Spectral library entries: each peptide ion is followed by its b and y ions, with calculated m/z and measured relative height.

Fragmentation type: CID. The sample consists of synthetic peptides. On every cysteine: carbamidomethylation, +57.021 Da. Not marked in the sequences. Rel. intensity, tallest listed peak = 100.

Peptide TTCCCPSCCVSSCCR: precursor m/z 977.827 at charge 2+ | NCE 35
335.150  2 <y(2)> | 363.133  2 <b(3)> | 495.180  14 <y(3)> | 523.164  4 <b(4)> | 582.212  20 <y(4)> | 636.733  2 <y(10)++> |
669.244  62 <y(5)> | 683.195  8 <b(5)> | 716.748  4 <y(11)++> | 768.313  12 <y(6)> | 780.247  4 <b(6)> | 796.764  9 <y(12)++> |
867.279  8 <b(7)> | 876.779  60 <y(13)++> | 927.303  6 <y(14)++> | 928.343  25 <y(7)> | 1027.310  7 <b(8)> | 1088.374  15 <y(8)> |
1175.406  8 <y(9)> | 1187.341  4 <b(9)> | 1272.459  100 <y(10)> | 1286.409  21 <b(10)> | 1373.441  7 <b(11)> | 1432.490  27 <y(11)> |
1460.473  4 <b(12)> | 1592.520  11 <y(12)> | 1620.504  2 <b(13)> | 1752.551  2 <y(13)> | 1780.534  2 <b(14)>

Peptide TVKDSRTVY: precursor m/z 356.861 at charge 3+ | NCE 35
165.113  10 <b(3)++> | 182.081  30 <y(1)> | 201.123  10 <b(2)> | 344.193  6 <b(6)++> | 394.717  2 <b(7)++> | 434.730  29 <y(7)++> |
444.245  100 <b(4)> | 484.264  6 <y(8)++> | 687.378  13 <b(6)>

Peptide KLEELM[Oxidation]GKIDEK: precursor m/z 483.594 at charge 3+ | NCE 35
276.155  24 <y(2)> | 475.255  4 <y(8)++> | 500.271  1 <b(4)> | 504.266  1 <y(4)> | 539.776  2 <y(9)++> | 587.313  100 <b(10)++> |
604.297  9 <y(10)++> | 613.356  2 <b(5)> | 632.361  2 <y(5)> | 651.834  5 <b(11)++> | 660.839  28 <y(11)++> | 689.383  2 <y(6)> |
760.391  2 <b(6)>

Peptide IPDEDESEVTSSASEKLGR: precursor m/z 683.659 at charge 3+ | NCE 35
345.224  4 <y(3)> | 467.751  4 <y(9)++> | 473.319  4 <y(4)> | 518.275  12 <y(10)++> | 567.809  8 <y(11)++> | 570.241  4 <b(5)> |
602.362  8 <y(5)> | 632.331  8 <y(12)++> | 675.847  17 <y(13)++> | 689.394  8 <y(6)> | 740.368  17 <y(14)++> | 760.431  8 <y(7)> |
797.881  29 <y(15)++> | 847.463  8 <y(8)> | 862.403  29 <y(16)++> | 915.358  8 <b(8)> | 919.916  100 <y(17)++> | 934.495  8 <y(9)> |
968.443  83 <y(18)++> | 1035.543  4 <y(10)>

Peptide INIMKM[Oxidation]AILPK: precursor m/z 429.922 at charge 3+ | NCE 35
147.113  2 <y(1)> | 228.134  21 <b(2)> | 244.166  5 <y(2)> | 341.218  6 <b(3)> | 344.707  5 <y(6)++> | 357.250  16 <y(3)> |
374.198  1 <b(6)++> | 408.754  19 <y(7)++> | 409.717  6 <b(7)++> | 466.259  3 <b(8)++> | 470.334  5 <y(4)> | 472.259  2 <b(4)> |
474.274  31 <y(8)++> | 522.801  2 <b(9)++> | 530.817  100 <y(9)++> | 541.371  4 <y(5)> | 571.327  1 <b(10)++> | 587.838  59 <y(10)++> |
600.354  4 <b(5)> | 688.406  3 <y(6)> | 818.426  2 <b(7)>

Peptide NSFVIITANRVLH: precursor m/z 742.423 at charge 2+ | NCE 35
269.161  8 <y(2)> | 349.151  31 <b(3)> | 355.209  2 <y(6)++> | 368.229  13 <y(3)> | 405.733  1 <y(7)++> | 448.219  27 <b(4)> |
462.275  4 <y(8)++> | 518.817  8 <y(9)++> | 524.330  7 <y(4)> | 558.812  20 <b(10)++> | 561.303  24 <b(5)> | 568.351  14 <y(10)++> |
608.346  7 <b(11)++> | 638.373  27 <y(5)> | 641.885  36 <y(11)++> | 664.888  12 <b(12)++> | 674.387  14 <b(6)> | 685.401  16 <y(12)++> |
709.410  41 <y(6)> | 775.435  5 <b(7)> | 810.458  81 <y(7)> | 846.472  2 <b(8)> | 923.542  76 <y(8)> | 960.515  2 <b(9)> |
1036.626  61 <y(9)> | 1116.616  24 <b(10)> | 1135.695  18 <y(10)> | 1215.684  39 <b(11)> | 1282.763  1 <y(11)> | 1328.769  100 <b(12)>

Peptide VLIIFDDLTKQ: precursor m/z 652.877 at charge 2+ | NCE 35
213.160  9 <b(2)> | 275.171  11 <y(2)> | 326.244  18 <b(3)> | 360.182  4 <y(6)++> | 376.219  11 <y(3)> | 433.716  4 <y(7)++> |
439.328  14 <b(4)> | 489.303  5 <y(4)> | 490.258  3 <y(8)++> | 546.800  17 <y(9)++> | 579.842  13 <b(10)++> | 586.396  49 <b(5)> |
603.342  8 <y(10)++> | 604.330  9 <y(5)> | 701.423  8 <b(6)> | 719.357  18 <y(6)> | 816.450  11 <b(7)> | 866.425  41 <y(7)> |
929.534  20 <b(8)> | 979.509  36 <y(8)> | 1030.582  33 <b(9)> | 1092.594  25 <y(9)> | 1158.677  100 <b(10)>

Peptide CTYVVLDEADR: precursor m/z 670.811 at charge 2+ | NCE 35
262.086  11 <b(2)> | 290.146  6 <y(2)> | 361.183  8 <y(3)> | 409.206  1 <y(7)++> | 425.149  35 <b(3)> | 490.226  15 <y(4)> |
524.217  45 <b(4)> | 540.272  5 <y(9)++> | 590.796  2 <y(10)++> | 605.253  62 <y(5)> | 623.286  31 <b(5)> | 718.337  90 <y(6)> |
736.370  18 <b(6)> | 817.405  100 <y(7)> | 851.397  9 <b(7)> | 916.473  45 <y(8)> | 980.439  3 <b(8)> | 1051.476  6 <b(9)> |
1079.537  44 <y(9)> | 1166.503  5 <b(10)> | 1180.584  2 <y(10)>

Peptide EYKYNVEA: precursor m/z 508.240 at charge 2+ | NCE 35
219.098  29 <y(2)> | 293.113  3 <b(2)> | 318.166  3 <y(3)> | 362.187  15 <y(6)++> | 399.195  6 <b(6)++> | 421.208  3 <b(3)> |
432.209  5 <y(4)> | 443.719  2 <y(7)++> | 463.716  100 <b(7)++> | 595.272  5 <y(5)> | 723.367  8 <y(6)> | 797.383  18 <b(6)> |
926.425  8 <b(7)>

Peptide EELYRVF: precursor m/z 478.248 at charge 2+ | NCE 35
166.086  54 <y(1)> | 259.092  6 <b(2)> | 265.155  14 <y(2)> | 346.174  2 <b(5)++> | 349.205  17 <y(5)++> | 372.177  3 <b(3)> |
395.708  100 <b(6)++> | 413.727  5 <y(6)++> | 421.256  67 <y(3)> | 584.319  28 <y(4)> | 691.341  2 <b(5)> | 697.403  13 <y(5)> |
790.409  37 <b(6)>